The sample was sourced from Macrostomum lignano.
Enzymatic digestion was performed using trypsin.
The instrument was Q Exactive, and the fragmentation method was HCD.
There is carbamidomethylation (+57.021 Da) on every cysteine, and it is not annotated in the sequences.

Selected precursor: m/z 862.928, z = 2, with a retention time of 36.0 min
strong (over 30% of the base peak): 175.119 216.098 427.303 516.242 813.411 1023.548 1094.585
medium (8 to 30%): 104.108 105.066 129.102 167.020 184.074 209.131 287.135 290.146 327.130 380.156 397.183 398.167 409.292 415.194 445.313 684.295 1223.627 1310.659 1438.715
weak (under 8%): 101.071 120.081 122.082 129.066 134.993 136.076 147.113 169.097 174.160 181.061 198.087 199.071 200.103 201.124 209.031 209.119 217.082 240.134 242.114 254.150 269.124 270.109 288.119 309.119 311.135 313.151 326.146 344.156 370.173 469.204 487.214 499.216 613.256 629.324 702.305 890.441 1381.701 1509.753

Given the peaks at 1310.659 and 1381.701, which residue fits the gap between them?
Delta = 71.042; match: alanine (A) (residue mass 71.037).

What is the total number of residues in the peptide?
Its length is 17 residues.

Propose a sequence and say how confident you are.
SQAGASEAPLPSIPEDR
Estimated confidence: 99%
Next best: nothing close

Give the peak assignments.
101.071  immonium Q
129.066  int(AG)
169.097  int(AP)
175.119  y1
198.087  b2-H2O
199.071  b2-NH3
200.103  int(QA)
201.124  int(SI)
216.098  b2
217.082  int(SE)
269.124  b3-H2O
270.109  b3-NH3
287.135  b3
288.119  int(ASE)
290.146  y2
326.146  b4-H2O
327.130  b4-NH3
344.156  b4
397.183  b5-H2O
398.167  b5-NH3
415.194  b5
499.216  y4-NH3
516.242  y4
613.256  b7-H2O
629.324  y5
684.295  b8-H2O
702.305  b8
813.411  y7
1023.548  y9
1094.585  y10
1223.627  y11
1310.659  y12
1381.701  y13
1438.715  y14
1509.753  y15

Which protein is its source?
Uncharacterized protein (BOX15_Mlig022882g3, A0A267H8C2), residues 623 to 639.

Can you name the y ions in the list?
y1, y2, y4, y5, y7, y9, y10, y11, y12, y13, y14 and y15.

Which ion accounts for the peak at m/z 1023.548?
The peak at m/z 1023.548 is y9: the last 9 residues (PLPSIPEDR), charge 1+.

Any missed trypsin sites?
Zero missed sites.